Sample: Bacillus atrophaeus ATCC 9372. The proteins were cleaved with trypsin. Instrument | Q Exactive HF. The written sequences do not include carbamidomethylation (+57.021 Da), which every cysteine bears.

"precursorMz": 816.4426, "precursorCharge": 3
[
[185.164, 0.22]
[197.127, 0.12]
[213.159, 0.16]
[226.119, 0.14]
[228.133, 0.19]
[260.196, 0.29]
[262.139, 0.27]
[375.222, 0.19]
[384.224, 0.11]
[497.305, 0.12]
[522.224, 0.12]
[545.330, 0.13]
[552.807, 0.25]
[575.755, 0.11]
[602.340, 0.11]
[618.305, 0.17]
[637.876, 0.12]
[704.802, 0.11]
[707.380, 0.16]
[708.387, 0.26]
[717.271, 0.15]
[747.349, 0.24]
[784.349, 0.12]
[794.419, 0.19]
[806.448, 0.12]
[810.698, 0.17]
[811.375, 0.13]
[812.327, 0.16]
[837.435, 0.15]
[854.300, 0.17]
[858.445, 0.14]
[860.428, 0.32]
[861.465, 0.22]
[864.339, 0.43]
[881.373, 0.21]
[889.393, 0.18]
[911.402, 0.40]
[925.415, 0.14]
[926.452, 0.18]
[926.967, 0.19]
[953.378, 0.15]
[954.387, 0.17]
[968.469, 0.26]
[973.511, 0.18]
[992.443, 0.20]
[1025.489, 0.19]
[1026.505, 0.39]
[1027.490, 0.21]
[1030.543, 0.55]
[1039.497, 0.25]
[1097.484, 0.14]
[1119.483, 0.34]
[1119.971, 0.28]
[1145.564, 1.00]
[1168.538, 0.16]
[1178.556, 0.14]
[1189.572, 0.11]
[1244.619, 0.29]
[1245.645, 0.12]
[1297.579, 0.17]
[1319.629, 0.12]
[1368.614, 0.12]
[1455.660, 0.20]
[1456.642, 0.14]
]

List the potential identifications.
GVLNLVHGAKDVVN[Deamidated]GILENEDIK (very strong)

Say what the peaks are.
260.196 y2; 375.222 y3; 618.305 y5; 747.349 y6; 860.428 y7; 973.511 y8; 1030.543 y9; 1145.564 y10; 1244.619 y11; 926.452 y17²⁺; 384.224 b4; 497.305 b5; 552.807 b11²⁺; 602.340 b12²⁺

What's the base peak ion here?
For m/z 1145.564, the assignment is y10: the last 10 residues (NGILENEDIK), charge 1+.

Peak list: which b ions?
b4, b5, b11 and b12.